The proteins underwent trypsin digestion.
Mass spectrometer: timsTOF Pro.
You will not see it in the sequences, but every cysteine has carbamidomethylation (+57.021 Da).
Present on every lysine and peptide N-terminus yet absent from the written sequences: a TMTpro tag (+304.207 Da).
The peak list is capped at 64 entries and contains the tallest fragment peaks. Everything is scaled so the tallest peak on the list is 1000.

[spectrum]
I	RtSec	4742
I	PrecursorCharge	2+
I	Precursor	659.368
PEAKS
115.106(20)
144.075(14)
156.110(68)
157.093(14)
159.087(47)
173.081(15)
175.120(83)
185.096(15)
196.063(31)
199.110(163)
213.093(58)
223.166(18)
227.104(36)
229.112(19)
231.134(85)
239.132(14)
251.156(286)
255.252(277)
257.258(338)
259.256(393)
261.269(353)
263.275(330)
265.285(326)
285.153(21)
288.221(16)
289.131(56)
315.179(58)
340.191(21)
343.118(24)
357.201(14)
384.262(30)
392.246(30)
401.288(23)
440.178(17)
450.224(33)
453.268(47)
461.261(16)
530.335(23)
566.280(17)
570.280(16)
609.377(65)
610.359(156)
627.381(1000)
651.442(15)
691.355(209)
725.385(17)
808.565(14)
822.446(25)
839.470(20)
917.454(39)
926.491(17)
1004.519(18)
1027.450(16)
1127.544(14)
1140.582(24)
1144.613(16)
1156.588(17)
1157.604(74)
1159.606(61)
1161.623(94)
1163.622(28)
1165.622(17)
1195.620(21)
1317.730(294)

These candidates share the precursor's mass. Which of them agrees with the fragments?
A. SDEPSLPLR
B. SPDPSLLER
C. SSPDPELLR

(C)
Looking at matched b and y ions, we get 3 for A, 4 for B and 9 for C.

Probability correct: 99%
Peak labels: 175.120 = y1, 384.262 = y3-NH3, 392.246 = b1, 401.288 = y3, 453.268 = int PELL, 461.261 = b2-H2O, 530.335 = y4, 609.377 = y5-H2O, 610.359 = y5-NH3, 627.381 = y5, 691.355 = b4, 725.385 = y6-NH3, 822.446 = y7-NH3, 839.470 = y7, 917.454 = b6, 926.491 = y8, 1317.730 = precursor